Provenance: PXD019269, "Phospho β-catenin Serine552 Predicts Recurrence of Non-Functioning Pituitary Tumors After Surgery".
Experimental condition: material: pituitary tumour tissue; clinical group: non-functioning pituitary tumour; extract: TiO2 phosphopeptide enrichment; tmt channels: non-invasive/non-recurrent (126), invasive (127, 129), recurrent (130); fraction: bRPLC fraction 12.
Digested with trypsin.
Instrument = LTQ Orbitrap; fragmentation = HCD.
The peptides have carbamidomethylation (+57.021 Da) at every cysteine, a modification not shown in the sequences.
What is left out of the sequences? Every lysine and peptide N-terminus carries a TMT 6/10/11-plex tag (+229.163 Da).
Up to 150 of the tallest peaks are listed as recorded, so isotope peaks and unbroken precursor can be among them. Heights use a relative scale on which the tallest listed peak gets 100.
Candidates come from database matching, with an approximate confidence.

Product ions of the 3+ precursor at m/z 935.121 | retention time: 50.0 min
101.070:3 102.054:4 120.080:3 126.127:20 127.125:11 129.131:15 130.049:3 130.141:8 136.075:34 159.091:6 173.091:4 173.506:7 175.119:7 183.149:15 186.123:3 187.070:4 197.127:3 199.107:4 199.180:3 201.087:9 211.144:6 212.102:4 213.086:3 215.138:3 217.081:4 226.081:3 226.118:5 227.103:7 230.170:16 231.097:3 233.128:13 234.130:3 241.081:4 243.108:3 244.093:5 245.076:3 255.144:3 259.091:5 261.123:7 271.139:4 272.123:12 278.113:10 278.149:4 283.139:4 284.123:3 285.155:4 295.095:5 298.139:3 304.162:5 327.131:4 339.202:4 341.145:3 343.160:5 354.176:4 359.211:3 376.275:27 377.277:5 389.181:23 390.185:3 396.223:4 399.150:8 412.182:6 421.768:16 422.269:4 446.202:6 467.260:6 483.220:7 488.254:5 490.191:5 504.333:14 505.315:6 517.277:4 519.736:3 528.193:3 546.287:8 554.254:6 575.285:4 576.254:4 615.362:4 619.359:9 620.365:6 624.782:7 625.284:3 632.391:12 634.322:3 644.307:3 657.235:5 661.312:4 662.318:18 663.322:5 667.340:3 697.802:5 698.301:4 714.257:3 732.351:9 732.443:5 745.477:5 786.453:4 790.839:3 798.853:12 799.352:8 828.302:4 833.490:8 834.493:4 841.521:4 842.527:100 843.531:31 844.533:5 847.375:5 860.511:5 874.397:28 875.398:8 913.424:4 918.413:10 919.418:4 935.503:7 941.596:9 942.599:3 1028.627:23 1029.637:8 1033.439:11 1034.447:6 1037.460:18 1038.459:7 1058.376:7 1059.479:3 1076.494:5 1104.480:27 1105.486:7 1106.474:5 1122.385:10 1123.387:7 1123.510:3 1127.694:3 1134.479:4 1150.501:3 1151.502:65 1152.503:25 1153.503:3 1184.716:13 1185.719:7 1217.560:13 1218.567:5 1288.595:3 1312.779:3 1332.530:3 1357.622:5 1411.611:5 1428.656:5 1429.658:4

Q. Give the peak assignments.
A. 842.527 y5, 1151.502 b8, 136.075 immonium Y, 843.531 y5 iso1, 874.397 b6, 376.275 y1, 1152.503 b8 iso1, 1028.627 y7, 126.127 reporter, 662.318 b4, 1037.460 b7, 421.768 y5++, 230.170 whole tag, 183.149 int. PL-CO, 129.131 reporter, 504.333 y2, 1184.716 y9, 272.123 int. SSP, 632.391 y3, 127.125 reporter, 278.113 int. YN, 941.596 y6, 875.398 b6 iso1, 130.141 reporter, 1029.637 y7 iso1, 1185.719 y9 iso1, 1038.459 b7 iso1, 467.260 int. PLQQ, 211.144 int. PL, 663.322 b4 iso1, 488.254 b2, 745.477 y4, 490.191 int. PDYN, 377.277 y1 iso1, 844.533 y5 iso2, 575.285 b3, 1134.479 b8-NH3, 422.269 y5++ iso1, 339.202 int. PLQ, 285.155 int. QGV, 212.102 int. NP, 217.081 int. ES, 102.054 immonium E, 615.362 y3-NH3, 197.127 int. VP, 213.086 int. PD, 1123.510 a8, 1127.694 y8, 1153.503 b8 iso2, 359.211 b1, 1312.779 y10, 101.070 immonium Q, 634.322 a4, 942.599 y6 iso1, 644.307 b4-H2O

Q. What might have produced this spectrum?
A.
1. EESSPDYNPY[Phospho]QGVSVPLQQK (98%)